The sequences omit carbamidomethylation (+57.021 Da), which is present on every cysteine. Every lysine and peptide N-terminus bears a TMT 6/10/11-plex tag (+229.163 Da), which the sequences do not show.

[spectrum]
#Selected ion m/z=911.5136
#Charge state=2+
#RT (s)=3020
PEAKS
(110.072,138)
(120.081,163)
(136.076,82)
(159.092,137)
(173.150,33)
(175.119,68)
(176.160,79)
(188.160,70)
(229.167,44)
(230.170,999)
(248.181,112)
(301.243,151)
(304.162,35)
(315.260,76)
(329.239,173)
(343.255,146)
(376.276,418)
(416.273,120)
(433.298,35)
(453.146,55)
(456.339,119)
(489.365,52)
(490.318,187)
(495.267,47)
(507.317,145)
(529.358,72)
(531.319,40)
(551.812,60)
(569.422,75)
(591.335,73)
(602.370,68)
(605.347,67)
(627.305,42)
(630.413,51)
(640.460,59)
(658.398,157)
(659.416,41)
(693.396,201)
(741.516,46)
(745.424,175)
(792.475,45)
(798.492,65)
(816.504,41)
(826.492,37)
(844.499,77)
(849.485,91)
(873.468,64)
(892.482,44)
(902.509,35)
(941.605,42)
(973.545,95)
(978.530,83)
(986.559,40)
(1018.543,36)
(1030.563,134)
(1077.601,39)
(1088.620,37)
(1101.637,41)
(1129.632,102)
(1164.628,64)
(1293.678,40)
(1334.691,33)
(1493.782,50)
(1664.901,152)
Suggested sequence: VSLESVEGVWMK (99%)
Modifications: only the fixed ones; Calculated mass: 1821.0112 Da; Precursor error: +0.8 ppm; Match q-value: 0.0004; Species: Homo sapiens; Neutral mass: 1821.013 Da; Order not fixed by the main ion series: none
Annotated peaks:
- 159.092: immonium W
- 230.170: tag ion
- 301.243: a1
- 329.239: b1
- 376.276: y1
- 416.273: b2
- 507.317: y2
- 529.358: b3
- 658.398: b4
- 693.396: y3
- 745.424: b5
- 792.475: y4
- 816.504: a6
- 826.492: b6-H2O
- 844.499: b6
- 849.485: y5
- 902.509: precursor-H2O²⁺
- 973.545: b7
- 978.530: y6
- 1030.563: b8
- 1077.601: y7
- 1101.637: a9
- 1129.632: b9
- 1164.628: y8
- 1293.678: y9
- 1493.782: y11

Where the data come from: Organism(s): Homo sapiens. Conditions of this sample: run type: fraction series; material: synovial tissue; mixed groups: rheumatoid arthritis pools and osteoarthritis pools; extract: high pH reversed-phase peptide fraction. The proteins were cleaved with trypsin. Fragment spectra were generated by HCD and measured on Q Exactive.